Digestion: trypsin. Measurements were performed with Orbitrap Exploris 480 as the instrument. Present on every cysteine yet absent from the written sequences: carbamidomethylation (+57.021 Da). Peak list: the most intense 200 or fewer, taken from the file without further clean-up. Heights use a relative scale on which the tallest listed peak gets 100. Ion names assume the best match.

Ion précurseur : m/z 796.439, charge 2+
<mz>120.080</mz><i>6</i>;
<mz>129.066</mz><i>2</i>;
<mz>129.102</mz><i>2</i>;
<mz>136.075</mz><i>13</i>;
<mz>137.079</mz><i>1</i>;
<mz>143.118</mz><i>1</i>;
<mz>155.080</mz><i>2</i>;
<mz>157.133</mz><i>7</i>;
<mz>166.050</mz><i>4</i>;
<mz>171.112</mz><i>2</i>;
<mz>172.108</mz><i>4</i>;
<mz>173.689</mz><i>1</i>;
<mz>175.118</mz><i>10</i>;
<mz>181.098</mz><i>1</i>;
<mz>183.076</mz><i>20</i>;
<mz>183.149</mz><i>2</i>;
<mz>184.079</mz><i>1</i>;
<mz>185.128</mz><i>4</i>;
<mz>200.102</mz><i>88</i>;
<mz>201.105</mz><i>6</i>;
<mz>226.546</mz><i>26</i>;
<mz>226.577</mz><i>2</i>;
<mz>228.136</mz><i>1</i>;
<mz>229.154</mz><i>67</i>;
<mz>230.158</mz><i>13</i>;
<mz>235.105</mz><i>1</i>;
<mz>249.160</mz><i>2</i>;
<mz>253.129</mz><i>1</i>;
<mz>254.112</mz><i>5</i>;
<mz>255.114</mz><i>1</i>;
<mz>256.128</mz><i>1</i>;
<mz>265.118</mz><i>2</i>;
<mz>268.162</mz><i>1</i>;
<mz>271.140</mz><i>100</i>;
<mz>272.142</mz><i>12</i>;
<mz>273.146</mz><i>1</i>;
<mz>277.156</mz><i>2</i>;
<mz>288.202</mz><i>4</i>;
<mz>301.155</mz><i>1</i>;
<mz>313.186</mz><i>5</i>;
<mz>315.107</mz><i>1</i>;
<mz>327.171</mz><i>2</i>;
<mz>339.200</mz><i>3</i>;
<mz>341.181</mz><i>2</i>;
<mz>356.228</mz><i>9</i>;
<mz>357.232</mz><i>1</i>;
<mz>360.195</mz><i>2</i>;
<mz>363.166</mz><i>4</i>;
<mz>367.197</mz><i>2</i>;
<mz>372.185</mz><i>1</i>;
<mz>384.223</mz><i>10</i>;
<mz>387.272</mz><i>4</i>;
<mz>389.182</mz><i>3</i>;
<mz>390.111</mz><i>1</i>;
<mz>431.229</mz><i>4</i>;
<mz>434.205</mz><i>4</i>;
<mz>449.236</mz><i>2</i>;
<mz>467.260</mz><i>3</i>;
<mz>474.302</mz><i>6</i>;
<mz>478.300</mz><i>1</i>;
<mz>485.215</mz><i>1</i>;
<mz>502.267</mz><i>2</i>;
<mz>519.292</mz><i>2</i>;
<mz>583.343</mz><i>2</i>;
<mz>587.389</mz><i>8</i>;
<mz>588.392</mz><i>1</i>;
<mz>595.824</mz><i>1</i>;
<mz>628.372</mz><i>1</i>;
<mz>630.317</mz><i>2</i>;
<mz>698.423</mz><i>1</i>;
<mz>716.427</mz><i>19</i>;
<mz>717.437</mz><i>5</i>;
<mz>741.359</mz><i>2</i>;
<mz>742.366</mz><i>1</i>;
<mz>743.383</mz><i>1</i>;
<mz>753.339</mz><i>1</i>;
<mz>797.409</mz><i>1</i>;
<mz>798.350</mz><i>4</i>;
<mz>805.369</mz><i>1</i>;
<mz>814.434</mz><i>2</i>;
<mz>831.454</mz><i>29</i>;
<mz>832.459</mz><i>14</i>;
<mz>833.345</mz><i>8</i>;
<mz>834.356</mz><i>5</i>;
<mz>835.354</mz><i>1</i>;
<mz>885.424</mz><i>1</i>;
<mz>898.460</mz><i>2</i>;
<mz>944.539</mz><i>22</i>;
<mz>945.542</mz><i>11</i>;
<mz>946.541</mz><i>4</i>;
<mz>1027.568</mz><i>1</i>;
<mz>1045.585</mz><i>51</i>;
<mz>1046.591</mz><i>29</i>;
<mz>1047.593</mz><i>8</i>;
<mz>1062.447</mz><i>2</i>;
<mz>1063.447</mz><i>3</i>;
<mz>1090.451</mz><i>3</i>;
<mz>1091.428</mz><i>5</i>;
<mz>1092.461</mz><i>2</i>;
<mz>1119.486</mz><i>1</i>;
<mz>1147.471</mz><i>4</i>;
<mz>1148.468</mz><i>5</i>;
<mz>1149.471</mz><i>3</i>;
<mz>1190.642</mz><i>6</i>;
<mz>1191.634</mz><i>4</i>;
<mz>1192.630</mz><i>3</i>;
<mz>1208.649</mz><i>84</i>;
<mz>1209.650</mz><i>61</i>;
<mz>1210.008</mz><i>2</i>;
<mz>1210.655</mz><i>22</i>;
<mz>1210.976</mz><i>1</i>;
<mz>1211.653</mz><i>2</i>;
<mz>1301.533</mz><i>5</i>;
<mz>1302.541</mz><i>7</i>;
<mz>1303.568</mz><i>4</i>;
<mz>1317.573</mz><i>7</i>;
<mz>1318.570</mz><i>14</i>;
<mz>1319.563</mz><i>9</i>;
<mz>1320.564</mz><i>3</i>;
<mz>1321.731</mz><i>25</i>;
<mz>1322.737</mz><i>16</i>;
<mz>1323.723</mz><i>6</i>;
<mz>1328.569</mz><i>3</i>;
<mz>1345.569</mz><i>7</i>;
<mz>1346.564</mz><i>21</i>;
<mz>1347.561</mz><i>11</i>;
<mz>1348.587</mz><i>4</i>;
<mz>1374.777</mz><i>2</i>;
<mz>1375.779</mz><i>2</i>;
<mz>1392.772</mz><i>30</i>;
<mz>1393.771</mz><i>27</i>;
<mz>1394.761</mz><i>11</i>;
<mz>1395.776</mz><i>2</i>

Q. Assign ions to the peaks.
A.
y1 +R: 175.118
y2 +L: 288.202
y3 +V: 387.272
y4 +S: 474.302
y5 +L: 587.389
y6 +E: 716.427
y7 +D: 831.454
y8 +I: 944.539
y9 +T: 1045.585
y10 +Y: 1208.649
y11 +I: 1321.731
y12 +A: 1392.772
b2 +AQ: 200.102
b3 +A: 271.140
b4 +I: 384.223
y6-H2O: 698.423
y7-NH3: 814.434
y9-H2O: 1027.568
y10-H2O: 1190.642
y10-H2O++: 595.824
b2-NH3: 183.076
b3-H2O: 253.129
b3-NH3: 254.112
b4-NH3: 367.197
b6-H2O: 630.317
a2: 172.108
a4: 356.228
AI-CO internal: 157.133
AI internal: 185.128
IY-CO internal: 249.160
YT internal: 265.118
IY internal: 277.156
QAI internal: 313.186
AIYT internal: 449.236
Y immonium: 136.075
Y immonium iso1: 137.079
b2-NH3 iso1: 184.079
b2 iso1: 201.105
b3-NH3 iso1: 255.114
b3 iso1: 272.142
b3 iso2: 273.146
a4 iso1: 357.232
y5 iso1: 588.392
y6 iso1: 717.437
y7 iso1: 832.459
y8 iso1: 945.542
y8 iso2: 946.541
y9 iso1: 1046.591
y9 iso2: 1047.593
y10 iso1: 1209.650
y10 iso2: 1210.655
y10 iso3: 1211.653
y11 iso1: 1322.737
y12 iso1: 1393.771

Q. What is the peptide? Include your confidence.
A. AQAIYTIDELSVLR (firm)

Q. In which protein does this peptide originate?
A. 4Fe-4S dicluster domain-containing protein (CBS1_09600, A0ABX5QU33), residues 523 to 536.

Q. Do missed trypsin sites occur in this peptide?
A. There are none.

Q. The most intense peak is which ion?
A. The peak at m/z 271.140 is assigned to b3, which represents the first 3 residues (AQA), charge 1+.